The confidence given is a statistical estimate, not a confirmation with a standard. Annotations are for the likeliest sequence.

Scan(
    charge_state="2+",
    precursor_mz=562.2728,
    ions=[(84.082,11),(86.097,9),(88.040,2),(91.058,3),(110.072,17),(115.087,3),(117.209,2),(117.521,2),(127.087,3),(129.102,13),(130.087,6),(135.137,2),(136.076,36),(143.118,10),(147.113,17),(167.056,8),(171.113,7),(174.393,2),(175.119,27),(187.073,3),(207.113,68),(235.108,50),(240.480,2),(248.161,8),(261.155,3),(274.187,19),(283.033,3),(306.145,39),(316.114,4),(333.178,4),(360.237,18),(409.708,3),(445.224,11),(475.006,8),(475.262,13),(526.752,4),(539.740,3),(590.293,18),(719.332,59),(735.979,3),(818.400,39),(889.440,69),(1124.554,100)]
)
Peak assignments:
175.119  y1 +R
360.237  y3 +GK
475.262  y4 +D
590.293  y5 +D
719.332  y6 +E
818.400  y7 +V
409.708  y7++
889.440  y8 +A
445.224  y8++
526.752  y9++ +Y
235.108  b2 +AY
306.145  b3 +A
207.113  a2
143.118  internal AV-CO
171.113  internal AV
84.082  imm K-NH3
88.040  imm D
136.076  imm Y
Ranking:
1. AYAVEDDGKR, probability 0.99
Modified residues: none; Elemental formula: C47H74N14O18; Calculated monoisotopic mass: 1122.5306 Da; Explained intensity: 66%; Order taken from the database: G8-K9

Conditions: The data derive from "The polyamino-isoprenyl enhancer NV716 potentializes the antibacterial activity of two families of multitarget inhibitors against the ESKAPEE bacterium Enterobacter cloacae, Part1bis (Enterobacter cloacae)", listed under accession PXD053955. Species: Enterobacter cloacae. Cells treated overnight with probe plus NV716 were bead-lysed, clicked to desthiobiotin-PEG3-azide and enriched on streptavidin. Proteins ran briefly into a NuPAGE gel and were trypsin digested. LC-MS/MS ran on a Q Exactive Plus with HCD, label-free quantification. Digestion was done with trypsin. These spectra were measured on Q Exactive Plus. Fragment m/z values are singly charged equivalents where a charge could be assigned, and as recorded otherwise.